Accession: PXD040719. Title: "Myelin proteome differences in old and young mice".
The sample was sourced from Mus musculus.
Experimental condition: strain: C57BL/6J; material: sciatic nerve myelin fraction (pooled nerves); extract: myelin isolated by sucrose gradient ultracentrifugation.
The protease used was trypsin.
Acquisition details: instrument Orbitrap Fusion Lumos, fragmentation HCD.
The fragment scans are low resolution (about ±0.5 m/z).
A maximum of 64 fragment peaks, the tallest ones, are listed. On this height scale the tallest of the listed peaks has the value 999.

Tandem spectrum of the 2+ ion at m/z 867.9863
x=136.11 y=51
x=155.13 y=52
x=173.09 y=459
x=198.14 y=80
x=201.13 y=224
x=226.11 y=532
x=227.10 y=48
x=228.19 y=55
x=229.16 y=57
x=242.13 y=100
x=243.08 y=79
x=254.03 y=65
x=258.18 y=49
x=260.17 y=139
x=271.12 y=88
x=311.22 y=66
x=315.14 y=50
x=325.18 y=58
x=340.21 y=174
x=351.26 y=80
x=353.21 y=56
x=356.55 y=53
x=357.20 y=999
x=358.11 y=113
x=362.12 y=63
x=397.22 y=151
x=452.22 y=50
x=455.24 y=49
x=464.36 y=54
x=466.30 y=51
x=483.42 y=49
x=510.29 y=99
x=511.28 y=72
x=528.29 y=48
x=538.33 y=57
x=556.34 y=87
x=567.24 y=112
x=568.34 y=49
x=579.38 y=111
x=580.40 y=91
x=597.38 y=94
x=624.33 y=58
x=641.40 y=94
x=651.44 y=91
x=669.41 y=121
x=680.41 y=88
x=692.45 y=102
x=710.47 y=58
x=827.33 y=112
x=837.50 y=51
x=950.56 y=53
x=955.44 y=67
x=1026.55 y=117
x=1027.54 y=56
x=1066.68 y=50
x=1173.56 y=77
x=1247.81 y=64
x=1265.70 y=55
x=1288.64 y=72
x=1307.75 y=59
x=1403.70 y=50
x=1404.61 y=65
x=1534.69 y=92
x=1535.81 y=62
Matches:
#1 GAGEAGLLPALDLSIPQL [90%]
Elemental formula: C78H131N19O25
Theoretical neutral mass: 1733.9564 Da
Error: +1.0 ppm
Explained intensity: 35%
Bond coverage: 8 of 17
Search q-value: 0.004
From protein: Periaxin (Prx, O55103)
Position in protein: 927-944
Protein's organism: Mus musculus
Order taken from the database: G1-E4, A5-L7, P9-A10, D12-S14, Q17-L18
Fragment matches: y2-H2O (242.13), y2 (260.17), b4 (315.14), y3-NH3 (340.21), y3 (357.20), y4-H2O (452.22), a7 (528.29), b7-H2O (538.33), b7 (556.34), a8 (641.40), b8-H2O (651.44), b8 (669.41), b10 (837.50), b11 (950.56), y10 (1066.68), b14-H2O (1247.81), b14 (1265.70), y14-NH3 (1403.70)